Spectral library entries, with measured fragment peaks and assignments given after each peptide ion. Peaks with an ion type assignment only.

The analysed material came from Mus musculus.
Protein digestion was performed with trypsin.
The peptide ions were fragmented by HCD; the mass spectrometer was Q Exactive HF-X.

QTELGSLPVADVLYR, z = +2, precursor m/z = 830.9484
136.076:214 "immonium Y"
175.120:80 "y1"
212.103:199 "b2-H2O"
230.114:112 "b2"
268.167:113 "internal PVA"
341.146:139 "b3-H2O"
342.130:95 "b3-NH3"
359.156:165 "b3"
455.215:79 "b4-NH3"
550.336:138 "y4"
598.282:86 "b6-H2O"
821.945:165 "p-H2O 2+"
932.522:1000 "y8"
1045.612:139 "y9"
1132.634:123 "y10"
1189.658:422 "y11"
1302.741:144 "y12"
1431.782:111 "y13"
Estimated confidence: 99%

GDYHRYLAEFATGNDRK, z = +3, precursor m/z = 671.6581
303.215:138 "y2"
345.679:249 "y6 2+"
396.675:234 "b6 2+"
453.215:330 "b7 2+"
488.738:418 "b8 2+"
544.244:126 "b9-H2O 2+"
553.255:810 "b9 2+"
589.308:510 "y5"
626.793:392 "b10 2+"
629.285:143 "b5"
662.310:232 "b11 2+"
665.649:127 "p-H2O 3+"
690.352:1000 "y6"
761.392:706 "y7"
762.386:235 "y13-NH3 2+"
770.887:170 "y13 2+"
908.461:418 "y8"
976.457:145 "b8"
1037.487:177 "y9"
1105.505:481 "b9"
1108.522:183 "y10"
Estimated confidence: 99%

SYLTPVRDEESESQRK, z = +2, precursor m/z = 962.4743
223.109:48 "a2"
251.103:119 "b2"
364.187:86 "b3"
465.237:45 "b4"
518.303:200 "y4"
721.851:87 "y12-NH3 2+"
734.376:168 "y6"
863.428:79 "y7"
889.422:277 "b15 2+"
932.484:233 "b8"
953.468:538 "p-H2O 2+"
953.962:1000 "p-NH3 2+"
992.464:197 "y8"
1061.528:81 "b9"
1190.564:123 "b10"
1406.644:162 "b12"
Estimated confidence: 99%